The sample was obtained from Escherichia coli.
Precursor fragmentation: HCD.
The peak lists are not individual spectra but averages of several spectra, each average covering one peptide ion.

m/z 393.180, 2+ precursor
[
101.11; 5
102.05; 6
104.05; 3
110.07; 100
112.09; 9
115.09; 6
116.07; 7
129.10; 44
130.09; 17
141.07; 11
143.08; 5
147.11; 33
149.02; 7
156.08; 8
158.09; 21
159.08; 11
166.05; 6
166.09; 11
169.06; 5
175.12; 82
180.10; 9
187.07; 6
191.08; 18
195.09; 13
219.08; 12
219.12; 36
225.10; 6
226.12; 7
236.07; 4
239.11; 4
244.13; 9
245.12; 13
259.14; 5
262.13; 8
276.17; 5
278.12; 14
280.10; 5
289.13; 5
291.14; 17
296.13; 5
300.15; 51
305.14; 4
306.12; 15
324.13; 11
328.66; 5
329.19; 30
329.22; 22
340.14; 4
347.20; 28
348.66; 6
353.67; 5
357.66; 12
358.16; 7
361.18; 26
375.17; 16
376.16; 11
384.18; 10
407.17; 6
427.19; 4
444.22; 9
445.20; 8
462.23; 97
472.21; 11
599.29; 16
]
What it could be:
  ADHDATR, probability 80%
  EGHTGER, probability 15%
The evidence is split between these peptides.
Fragment assignments (first sequence): {"175.12": "y1", "276.17": "y2", "347.20": "y3", "462.23": "y4", "599.29": "y5", "300.15": "y5²⁺", "357.66": "y6²⁺", "187.07": "b2", "324.13": "b3", "158.09": "y1-NH3", "259.14": "y2-NH3", "329.19": "y3-H2O", "444.22": "y4-H2O", "445.20": "y4-NH3", "291.14": "y5-H2O²⁺", "348.66": "y6-H2O²⁺", "169.06": "b2-H2O", "159.08": "a2", "296.13": "a3", "384.18": "precursor-H2O²⁺", "110.07": "Imm-H", "112.09": "Imm-R-NH3", "358.16": "y6²⁺ M+1"}